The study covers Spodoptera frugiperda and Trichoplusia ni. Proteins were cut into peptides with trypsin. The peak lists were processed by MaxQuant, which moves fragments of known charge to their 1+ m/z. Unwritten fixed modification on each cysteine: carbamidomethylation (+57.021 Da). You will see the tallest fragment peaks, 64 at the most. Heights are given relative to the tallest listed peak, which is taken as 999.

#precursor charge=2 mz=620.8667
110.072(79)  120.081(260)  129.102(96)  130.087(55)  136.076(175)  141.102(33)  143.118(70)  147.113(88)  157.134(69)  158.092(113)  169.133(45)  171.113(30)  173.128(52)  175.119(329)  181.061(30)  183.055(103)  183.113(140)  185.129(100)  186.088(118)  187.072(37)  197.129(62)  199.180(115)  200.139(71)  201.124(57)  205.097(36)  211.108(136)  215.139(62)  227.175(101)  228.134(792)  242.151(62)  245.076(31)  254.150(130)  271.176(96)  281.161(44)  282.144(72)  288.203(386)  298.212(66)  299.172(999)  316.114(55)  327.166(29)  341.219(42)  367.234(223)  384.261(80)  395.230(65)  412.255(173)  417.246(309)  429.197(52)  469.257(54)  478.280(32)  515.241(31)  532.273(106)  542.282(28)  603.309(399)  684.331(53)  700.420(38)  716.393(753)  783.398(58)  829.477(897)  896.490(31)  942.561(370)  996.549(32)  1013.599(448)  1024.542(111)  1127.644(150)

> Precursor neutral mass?
Result 1239.719 Da; calc: (m/z − 1.00728) × 2.

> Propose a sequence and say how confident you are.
{"INALLIADEIR": "firm"}

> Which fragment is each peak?
internal AL-CO 157.13; y1-NH3 158.09; y1 175.12; internal AL 185.13; internal NA 186.09; internal AD 187.07; internal LL-CO 199.18; a2 200.14; b2-NH3 211.11; internal LL 227.18; b2 228.13; internal DE 245.08; a3 271.18; b3-H2O 281.16; b3-NH3 282.14; y2 288.20; internal ALL 298.21; b3 299.17; internal ADE 316.11; a4 384.26; b4-NH3 395.23; b4 412.26; y3 417.25; internal IADE 429.20; y4-NH3 515.24; y4 532.27; y5 603.31; y6 716.39; y7 829.48; y8 942.56; y9 1013.60; y10 1127.64

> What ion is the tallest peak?
Assignment for m/z 299.172: b3, i.e. the first 3 residues (INA), charge 1+.

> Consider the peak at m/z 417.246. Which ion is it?
The identity of the m/z 417.246 peak is y3: the last 3 residues (EIR), charge 1+.

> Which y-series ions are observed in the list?
y1, y2, y3, y4, y5, y6, y7, y8, y9 and y10.

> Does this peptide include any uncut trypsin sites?
It has none.